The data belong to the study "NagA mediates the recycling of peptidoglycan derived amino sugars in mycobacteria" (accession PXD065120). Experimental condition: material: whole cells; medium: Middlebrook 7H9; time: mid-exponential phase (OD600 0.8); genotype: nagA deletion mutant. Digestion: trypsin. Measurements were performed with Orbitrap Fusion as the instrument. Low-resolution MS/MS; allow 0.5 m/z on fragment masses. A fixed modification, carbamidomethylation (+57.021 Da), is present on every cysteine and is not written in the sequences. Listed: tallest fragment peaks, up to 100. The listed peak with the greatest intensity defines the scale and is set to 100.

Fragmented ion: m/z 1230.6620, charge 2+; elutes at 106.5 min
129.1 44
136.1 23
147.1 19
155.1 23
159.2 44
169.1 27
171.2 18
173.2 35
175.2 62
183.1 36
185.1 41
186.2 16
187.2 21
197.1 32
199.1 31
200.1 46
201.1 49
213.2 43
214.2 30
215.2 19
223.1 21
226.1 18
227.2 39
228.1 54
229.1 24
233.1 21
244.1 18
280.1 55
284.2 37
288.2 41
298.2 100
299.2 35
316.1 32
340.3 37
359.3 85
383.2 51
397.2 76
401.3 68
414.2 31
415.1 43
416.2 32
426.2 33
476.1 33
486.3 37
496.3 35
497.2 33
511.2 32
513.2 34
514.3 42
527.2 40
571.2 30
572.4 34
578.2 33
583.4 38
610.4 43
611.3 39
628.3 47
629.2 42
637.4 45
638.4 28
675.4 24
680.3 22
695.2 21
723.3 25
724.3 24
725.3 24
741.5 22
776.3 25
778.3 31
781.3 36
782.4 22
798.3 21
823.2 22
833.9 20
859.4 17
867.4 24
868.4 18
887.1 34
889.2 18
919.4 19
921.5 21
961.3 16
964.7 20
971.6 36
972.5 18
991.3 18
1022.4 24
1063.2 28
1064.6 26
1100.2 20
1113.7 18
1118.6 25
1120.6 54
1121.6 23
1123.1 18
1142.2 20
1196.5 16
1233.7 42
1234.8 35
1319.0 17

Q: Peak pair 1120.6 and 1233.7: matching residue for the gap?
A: Gap 113.1: leucine or isoleucine (L/I), residue mass 113.1.

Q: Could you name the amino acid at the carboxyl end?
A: Arginine, i.e. R.

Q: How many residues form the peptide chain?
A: 24 residues long.

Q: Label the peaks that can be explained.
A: 175.2 is y1+, 359.3 is y3+, 637.4 is y5+, 867.4 is y7+, 1120.6 is y10+, 1233.7 is y11+, 215.2 is b2+, 316.1 is b3+, 415.1 is b4+, 514.3 is b5+, 628.3 is b6+, 741.5 is b7+, 798.3 is b8+, 298.2 is b3-H2O+, 496.3 is b5-H2O+, 610.4 is b6-H2O+, 187.2 is a2+, 288.2 is y2+ or a3+, 136.1 is imm. Y, 1121.6 is y10+ isotope, 1234.8 is y11+ isotope

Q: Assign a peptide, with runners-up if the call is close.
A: ITTVVNIGIGGSDLGPVMVYDALR
Certainty: 0.99